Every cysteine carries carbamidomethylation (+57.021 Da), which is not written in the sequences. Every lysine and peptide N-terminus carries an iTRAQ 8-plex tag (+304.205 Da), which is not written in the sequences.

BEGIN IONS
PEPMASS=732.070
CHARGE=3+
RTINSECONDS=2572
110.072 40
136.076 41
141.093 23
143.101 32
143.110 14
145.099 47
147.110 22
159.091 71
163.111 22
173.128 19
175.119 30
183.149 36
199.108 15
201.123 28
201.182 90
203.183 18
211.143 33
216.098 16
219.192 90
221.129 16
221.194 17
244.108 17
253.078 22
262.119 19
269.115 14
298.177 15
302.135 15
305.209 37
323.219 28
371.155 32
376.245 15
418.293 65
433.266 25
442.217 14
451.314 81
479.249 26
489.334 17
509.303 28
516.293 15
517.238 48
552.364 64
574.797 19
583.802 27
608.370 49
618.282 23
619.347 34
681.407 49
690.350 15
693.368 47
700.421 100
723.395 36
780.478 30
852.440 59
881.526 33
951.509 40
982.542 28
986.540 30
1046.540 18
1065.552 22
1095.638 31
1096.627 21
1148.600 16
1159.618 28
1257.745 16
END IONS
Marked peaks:
451.314  y1
509.303  b2
552.364  y2
608.370  b3
681.407  y3
723.395  b4
780.478  y4
852.440  b5
881.526  y5
951.509  b6
1065.552  b7
Top hit: GFVN[Deamidated]EVNTFTVETK
Certainty: 0.99
Elemental formula: C85[13C]14H156N22[15N]2O31 | Calculated mass: 2193.1779 Da | Bond coverage: 11 of 13 | Protein: Putative filamin-A isoform X3 (C7M84_021887, A0A423U897) | Protein positions: 840-853 | Organism: Penaeus vannamei

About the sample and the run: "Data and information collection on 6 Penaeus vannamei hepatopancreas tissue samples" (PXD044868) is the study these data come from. The origin of the sample is Penaeus vannamei. Recorded for this sample: material: hepatopancreas; treatment: white spot syndrome virus infection; time: 12 h post infection. Peptides were generated by digestion with trypsin. Instrument used: Q Exactive HF.